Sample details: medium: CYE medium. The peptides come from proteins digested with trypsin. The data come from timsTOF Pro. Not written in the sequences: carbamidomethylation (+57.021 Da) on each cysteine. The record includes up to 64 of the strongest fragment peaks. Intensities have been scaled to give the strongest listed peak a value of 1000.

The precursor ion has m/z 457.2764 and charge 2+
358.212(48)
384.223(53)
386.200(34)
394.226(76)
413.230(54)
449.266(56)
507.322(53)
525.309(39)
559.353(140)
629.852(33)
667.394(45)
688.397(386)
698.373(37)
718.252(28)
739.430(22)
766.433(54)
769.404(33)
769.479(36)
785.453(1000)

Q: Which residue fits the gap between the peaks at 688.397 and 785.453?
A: With a residue mass of 97.053, proline (P) matches the gap of 97.056.

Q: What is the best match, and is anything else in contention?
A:
  KPEGLLTR [99%]

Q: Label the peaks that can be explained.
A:
785.45 → y7
688.40 → y6
559.35 → y5
384.22 → y7-H2O^2+
525.31 → b5
739.43 → b7

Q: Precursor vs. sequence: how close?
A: Against the calculated m/z of 457.2769, the error is -1.1 ppm.

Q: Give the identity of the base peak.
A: The peak at m/z 785.453 is assigned to y7, which represents the last 7 residues (PEGLLTR), charge 1+.

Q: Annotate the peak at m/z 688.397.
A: Ion: y6. m/z: 688.397. Corresponds to the last 6 residues (EGLLTR), charge 1+.